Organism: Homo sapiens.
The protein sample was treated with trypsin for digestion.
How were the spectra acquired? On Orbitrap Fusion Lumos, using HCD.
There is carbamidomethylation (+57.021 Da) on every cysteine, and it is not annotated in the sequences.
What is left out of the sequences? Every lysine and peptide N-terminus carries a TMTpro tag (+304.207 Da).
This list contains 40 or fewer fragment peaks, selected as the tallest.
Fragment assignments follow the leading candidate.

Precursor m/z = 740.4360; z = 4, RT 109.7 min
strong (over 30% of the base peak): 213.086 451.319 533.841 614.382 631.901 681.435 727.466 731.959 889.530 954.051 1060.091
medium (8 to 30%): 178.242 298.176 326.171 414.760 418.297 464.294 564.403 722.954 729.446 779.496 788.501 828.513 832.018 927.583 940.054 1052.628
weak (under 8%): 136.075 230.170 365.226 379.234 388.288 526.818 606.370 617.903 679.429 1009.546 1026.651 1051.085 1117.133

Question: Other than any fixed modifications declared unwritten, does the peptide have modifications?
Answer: None.

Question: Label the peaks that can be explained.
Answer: 451.319 -> y1+ +K, 614.382 -> y2+ +Y, 727.466 -> y3+ +L, 1052.628 -> y6+ +PDI, 526.818 -> y6++, 533.841 -> b4++, 631.901 -> b6++ +PV, 681.435 -> b7++ +V, 731.959 -> b8++ +T, 788.501 -> b9++ +I, 832.018 -> b10++ +S, 889.530 -> b11++ +D, 954.051 -> b12++ +E, 1060.091 -> b14++ +PD, 722.954 -> b8-H2O++, 779.496 -> b9-H2O++, 1051.085 -> b14-H2O++, 213.086 -> int(PD), 326.171 -> int(PDI), 136.075 -> imm. Y

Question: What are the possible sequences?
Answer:
  DLTKPVVTISDEPDILYK 99%

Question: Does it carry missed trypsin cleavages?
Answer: Missed cleavages: none.

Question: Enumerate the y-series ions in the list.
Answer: y1, y2, y3 and y6.

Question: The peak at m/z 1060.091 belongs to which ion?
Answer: The peak at m/z 1060.091 is b14++: the first 14 residues (DLTKPVVTISDEPD), charge 2+.

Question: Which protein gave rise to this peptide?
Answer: Small ribosomal subunit protein uS10m (MRPS10, P82664), residues 57 to 74.